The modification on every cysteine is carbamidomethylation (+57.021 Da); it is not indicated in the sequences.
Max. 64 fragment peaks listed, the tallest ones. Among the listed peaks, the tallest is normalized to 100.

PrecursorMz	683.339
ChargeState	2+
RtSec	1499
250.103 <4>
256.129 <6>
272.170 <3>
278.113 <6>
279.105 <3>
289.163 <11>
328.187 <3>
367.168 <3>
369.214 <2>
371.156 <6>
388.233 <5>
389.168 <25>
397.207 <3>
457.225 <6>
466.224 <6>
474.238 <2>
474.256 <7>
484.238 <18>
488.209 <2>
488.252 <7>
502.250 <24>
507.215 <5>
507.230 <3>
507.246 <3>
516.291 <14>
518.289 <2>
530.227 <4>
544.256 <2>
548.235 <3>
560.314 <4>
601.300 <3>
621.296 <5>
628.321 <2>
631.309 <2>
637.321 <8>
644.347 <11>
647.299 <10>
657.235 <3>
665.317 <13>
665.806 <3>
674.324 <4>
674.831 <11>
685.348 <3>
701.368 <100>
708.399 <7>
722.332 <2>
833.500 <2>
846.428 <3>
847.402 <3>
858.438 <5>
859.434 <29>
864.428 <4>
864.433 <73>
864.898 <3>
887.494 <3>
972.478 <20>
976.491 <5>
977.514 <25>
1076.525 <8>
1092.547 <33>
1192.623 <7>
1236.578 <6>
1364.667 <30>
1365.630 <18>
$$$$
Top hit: SSVDLYGQQVGGR [99%]
Modifications: none
Calculated monoisotopic mass: 1364.6684 Da
Backbone bonds with an ion: 8 of 12
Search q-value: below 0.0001
Species: Caulobacter vibrioides
Order not shown by the fragments: S1-V3, G11-R13
What each peak is: y7 701.368 | y8 864.433 | y10 1092.547 | b4 389.168 | y9 977.514 | b5 502.250 | b5-18 484.238 | y5 516.291 | b6 665.317 | y6 644.347 | parent-17^2+ 674.831 | y3 289.163 | b6-18 647.299 | a6 637.321 | a5 474.256 | b4-18 371.156 | b3-18 256.129 | y4 388.233 | y8-17 847.402 | VDL internal 328.187 | b7 722.332 | y12-17^2+ 631.309

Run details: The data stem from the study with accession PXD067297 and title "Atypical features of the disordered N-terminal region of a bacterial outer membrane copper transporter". Sample from Caulobacter vibrioides NA1000. Protease: trypsin. The measurements were made on timsTOF Pro.